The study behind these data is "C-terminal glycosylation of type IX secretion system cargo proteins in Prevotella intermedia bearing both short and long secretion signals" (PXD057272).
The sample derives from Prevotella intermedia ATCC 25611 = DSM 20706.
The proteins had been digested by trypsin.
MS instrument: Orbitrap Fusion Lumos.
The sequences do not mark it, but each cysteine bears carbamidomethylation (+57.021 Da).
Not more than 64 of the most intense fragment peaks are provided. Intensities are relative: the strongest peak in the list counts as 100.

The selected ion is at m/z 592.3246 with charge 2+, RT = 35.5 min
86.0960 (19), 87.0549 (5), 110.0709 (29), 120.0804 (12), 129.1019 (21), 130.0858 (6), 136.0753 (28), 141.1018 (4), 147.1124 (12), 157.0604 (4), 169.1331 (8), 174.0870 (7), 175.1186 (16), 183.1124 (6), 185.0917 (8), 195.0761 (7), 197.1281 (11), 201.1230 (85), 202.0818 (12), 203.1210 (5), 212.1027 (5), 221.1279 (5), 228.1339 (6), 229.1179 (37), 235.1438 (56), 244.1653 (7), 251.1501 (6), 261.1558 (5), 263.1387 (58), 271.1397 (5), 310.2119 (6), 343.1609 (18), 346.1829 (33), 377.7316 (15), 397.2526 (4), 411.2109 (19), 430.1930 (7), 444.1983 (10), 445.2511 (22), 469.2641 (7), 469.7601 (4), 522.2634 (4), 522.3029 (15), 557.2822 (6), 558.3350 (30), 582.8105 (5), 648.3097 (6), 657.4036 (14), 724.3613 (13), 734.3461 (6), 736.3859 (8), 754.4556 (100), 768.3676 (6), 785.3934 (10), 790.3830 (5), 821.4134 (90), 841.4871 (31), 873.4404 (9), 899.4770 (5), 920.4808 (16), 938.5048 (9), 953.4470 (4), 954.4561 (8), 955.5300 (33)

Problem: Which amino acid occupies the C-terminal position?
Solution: Arginine, i.e. R.

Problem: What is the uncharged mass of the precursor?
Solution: 1182.635 Da = 2 × (m/z − 1.00728).

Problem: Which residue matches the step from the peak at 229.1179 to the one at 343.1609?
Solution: The match is asparagine (N): gap 114.0430, residue mass 114.0429.

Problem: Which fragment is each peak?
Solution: 175.1186 y1 +R; 346.1829 y4 +GGG; 445.2511 y5 +V; 558.3350 y6 +L; 657.4036 y7 +V; 754.4556 y8 +P; 377.7316 y8(2+); 841.4871 y9 +S; 955.5300 y10 +N; 229.1179 b2 +DI; 343.1609 b3 +N; 430.1930 b4 +S; 938.5048 y10-NH3; 469.2641 y10-H2O(2+); 469.7601 y10-NH3(2+); 201.1230 a2; 169.1331 PV-CO internal; 174.0870 NS-CO internal; 185.0917 SP internal; 197.1281 PV internal; 202.0818 NS internal; 228.1339 IN internal; 271.1397 VGGG internal; 310.2119 PVL internal; 86.0960 immonium L/I; 87.0549 immonium N

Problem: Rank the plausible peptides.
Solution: DINSPVLVGGGR - 99%

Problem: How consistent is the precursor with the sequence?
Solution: The calculated m/z comes out at 592.3251, for an error of -0.9 ppm.

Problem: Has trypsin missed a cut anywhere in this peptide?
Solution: It has none.